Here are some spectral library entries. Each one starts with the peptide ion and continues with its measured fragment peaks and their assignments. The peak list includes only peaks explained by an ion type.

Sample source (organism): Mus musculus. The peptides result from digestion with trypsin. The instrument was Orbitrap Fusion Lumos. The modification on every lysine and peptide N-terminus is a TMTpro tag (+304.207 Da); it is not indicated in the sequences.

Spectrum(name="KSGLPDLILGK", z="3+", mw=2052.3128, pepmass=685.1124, MZ=np.array([305.21, 326.17, 369.26, 439.26, 451.32, 508.34, 621.42, 734.51, 847.59, 881.57, 962.62, 966.66, 994.65, 1059.67, 1206.73, 1291.82, 1316.80, 1319.82, 1432.90, 1545.98]), rel_int=np.array([26, 13, 5, 7, 46, 73, 67, 21, 20, 32, 6, 48, 66, 33, 100, 12, 6, 73, 36, 9]), ion=["tag ion", "int LPD", "b(1)++", "int LPDL", "y(1)", "y(2)", "y(3)", "y(4)", "y(5)", "b(3)", "y(6)", "a(4)", "b(4)", "y(7)", "b(6)", "a(7)", "y(10)", "b(7)", "b(8)", "b(9)"])
Reliability: very strong

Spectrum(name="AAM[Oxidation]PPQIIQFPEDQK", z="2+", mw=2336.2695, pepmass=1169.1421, MZ=np.array([226.12, 305.21, 323.17, 339.20, 348.26, 376.25, 419.30, 436.25, 447.29, 451.32, 530.32, 549.34, 562.35, 579.38, 594.32, 677.40, 694.41, 852.49, 872.48, 916.48, 920.50, 1029.57, 1067.56, 1078.66, 1142.65, 1178.60, 1195.62, 1206.71, 1270.71, 1308.71, 1353.78, 1743.95]), rel_int=np.array([7, 22, 11, 7, 18, 47, 8, 20, 66, 38, 64, 17, 6, 38, 83, 16, 11, 8, 7, 8, 100, 12, 38, 6, 10, 14, 14, 8, 6, 10, 7, 17]), ion=["int PQ", "tag ion", "int PPQ", "int PQI", "a(1)", "b(1)", "a(2)", "int PPQI", "b(2)", "y(1)", "b(3)-CH4SO", "int PPQII", "y(2)-NH3", "y(2)", "b(3)", "int PPQIIQ", "y(3)", "b(6)-CH4SO", "y(12)++", "b(6)", "y(5)", "b(7)", "y(6)", "b(8)-CH4SO", "b(8)", "y(7)-NH3", "y(7)", "b(9)-CH4SO", "b(9)", "y(8)", "b(10)-CH4SO", "y(12)"])
Reliability: very strong

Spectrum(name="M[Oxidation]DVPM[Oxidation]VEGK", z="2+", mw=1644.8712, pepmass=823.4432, MZ=np.array([305.21, 451.32, 452.25, 503.28, 508.34, 539.28, 567.28, 602.35, 637.38, 638.35, 666.35, 736.45, 916.54, 945.50, 980.54, 1015.61, 1074.55, 1079.61]), rel_int=np.array([24, 16, 8, 83, 50, 7, 58, 58, 30, 14, 45, 18, 100, 8, 39, 23, 11, 8]), ion=["tag ion", "y(1)", "b(1)", "b(2)-CH4SO", "y(2)", "a(2)", "b(2)", "b(3)-CH4SO", "y(3)", "a(3)", "b(3)", "y(4)", "y(6)-CH4SO", "b(6)-CH4SO", "y(6)", "y(7)-CH4SO", "b(7)-CH4SO", "y(7)"])
Reliability: very strong

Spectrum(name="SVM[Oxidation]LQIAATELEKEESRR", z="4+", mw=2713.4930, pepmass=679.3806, MZ=np.array([175.12, 305.21, 392.25, 418.25, 463.32, 491.31, 574.35, 638.35, 687.44, 723.44, 751.43, 815.49, 861.97, 879.49, 918.51, 982.54, 1563.83, 1580.86, 1633.88, 1651.90, 1947.06]), rel_int=np.array([18, 8, 14, 5, 8, 52, 25, 100, 13, 5, 22, 18, 33, 17, 26, 7, 6, 12, 6, 29, 14]), ion=["y(1)", "tag ion", "b(1)", "y(3)", "a(2)", "b(2)", "b(3)-CH4SO", "b(3)", "b(4)-CH4SO", "a(4)", "b(4)", "b(5)-CH4SO", "y(12)++", "b(5)", "y(13)++", "y(14)++", "y(10)-NH3", "y(10)", "y(11)-H2O", "y(11)", "y(14)-NH3"])
Reliability: very strong